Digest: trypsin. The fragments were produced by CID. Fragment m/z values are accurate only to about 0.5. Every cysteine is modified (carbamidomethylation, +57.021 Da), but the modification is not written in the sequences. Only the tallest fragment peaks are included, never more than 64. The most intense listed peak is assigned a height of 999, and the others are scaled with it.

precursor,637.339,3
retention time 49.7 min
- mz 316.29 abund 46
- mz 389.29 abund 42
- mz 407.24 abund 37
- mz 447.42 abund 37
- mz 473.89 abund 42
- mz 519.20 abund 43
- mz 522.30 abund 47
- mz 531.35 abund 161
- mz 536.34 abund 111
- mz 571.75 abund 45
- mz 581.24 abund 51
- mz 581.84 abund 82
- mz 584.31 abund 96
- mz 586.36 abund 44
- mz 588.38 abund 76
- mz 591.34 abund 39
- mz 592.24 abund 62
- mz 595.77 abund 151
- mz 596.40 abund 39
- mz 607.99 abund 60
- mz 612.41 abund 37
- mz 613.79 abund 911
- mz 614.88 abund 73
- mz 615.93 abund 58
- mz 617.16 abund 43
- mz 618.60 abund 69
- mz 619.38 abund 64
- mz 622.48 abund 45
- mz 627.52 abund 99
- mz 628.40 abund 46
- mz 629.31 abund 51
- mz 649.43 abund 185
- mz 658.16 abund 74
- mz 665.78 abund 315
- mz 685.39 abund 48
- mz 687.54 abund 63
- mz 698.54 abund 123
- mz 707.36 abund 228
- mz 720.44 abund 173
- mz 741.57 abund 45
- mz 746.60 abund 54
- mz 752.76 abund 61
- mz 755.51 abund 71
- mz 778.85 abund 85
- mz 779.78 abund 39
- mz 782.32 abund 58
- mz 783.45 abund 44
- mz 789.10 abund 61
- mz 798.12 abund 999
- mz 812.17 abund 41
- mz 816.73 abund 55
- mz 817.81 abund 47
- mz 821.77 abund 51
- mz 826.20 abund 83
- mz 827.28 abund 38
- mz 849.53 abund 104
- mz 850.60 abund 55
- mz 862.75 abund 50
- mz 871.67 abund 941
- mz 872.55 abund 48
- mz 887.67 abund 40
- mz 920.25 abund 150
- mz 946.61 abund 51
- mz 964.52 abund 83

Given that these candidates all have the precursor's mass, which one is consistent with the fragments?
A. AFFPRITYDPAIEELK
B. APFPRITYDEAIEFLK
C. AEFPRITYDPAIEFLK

APFPRITYDEAIEFLK (B). Matched b and y ions stand at 5 for A, 19 for B and 11 for C.

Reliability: 0.99
Fragment ions: y3 (407.24) | y4 (536.34) | y5 (649.43) | y6 (720.44) | y7 (849.53) | y8 (964.52) | y13^2 (798.12) | y14^2 (871.67) | y15^2 (920.25) | y15^3 (613.79) | b3 (316.29) | b8 (946.61) | b9^2 (531.35) | b10^2 (595.77) | b14^2 (826.20) | y3-H2O (389.29) | y7+i (850.60)